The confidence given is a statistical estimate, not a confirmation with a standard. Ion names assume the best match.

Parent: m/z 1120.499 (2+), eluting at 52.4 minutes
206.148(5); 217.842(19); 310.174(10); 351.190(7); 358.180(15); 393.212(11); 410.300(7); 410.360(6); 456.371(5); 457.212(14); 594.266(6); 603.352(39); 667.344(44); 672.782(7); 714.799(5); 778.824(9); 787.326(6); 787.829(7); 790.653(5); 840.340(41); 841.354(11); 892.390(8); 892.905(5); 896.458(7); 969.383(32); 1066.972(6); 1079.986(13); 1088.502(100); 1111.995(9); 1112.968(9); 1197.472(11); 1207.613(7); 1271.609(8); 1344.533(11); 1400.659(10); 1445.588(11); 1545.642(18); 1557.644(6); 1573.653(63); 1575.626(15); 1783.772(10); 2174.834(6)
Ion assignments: y2 310.174; y3 457.212; y5 667.344; y7 896.458; y10 1271.609; y11 1400.659; b3 351.190; b5 594.266; b7 840.340; b8 969.383; b10 1197.472; b11 1344.533; b11²⁺ 672.782; b12 1445.588; b13 1573.653; b13²⁺ 787.326; b15 1783.772; b15²⁺ 892.390; y3-CH4SO 393.212; y5-CH4SO 603.352; y10-CH4SO 1207.613; b12-NH3²⁺ 714.799; b13-NH3²⁺ 778.824; a13 1545.642; precursor-CH4SO²⁺ 1088.502; precursor-NH3²⁺ 1111.995; int. PLM(+15.99) 358.180; b13²⁺ 13C 787.829
Sequence: RGHNEMDEPMFTQPLM(+15.99)YK, probability 0.99
Calculated mass: 2238.9860 Da
Bond coverage: 10 of 17
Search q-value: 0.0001
Species: Mus musculus
Precursor neutral mass: 2238.983 Da
Order taken from the database: R1-H3, N4-E5, M6-D7, P9-M10, P14-L15, Y17-K18

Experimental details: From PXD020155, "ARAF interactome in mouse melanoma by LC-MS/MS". Material from Mus musculus was analysed. The sample: strain: NRAS-mutated mouse melanoma cells; material: cultured melanoma cells; medium: HAM F-12 with 10% fetal bovine serum; extract: anti-ARAF immunoprecipitation, on-bead tryptic digest. The sample was digested using trypsin. Fragmentation: HCD; instrument: Q Exactive HF-X.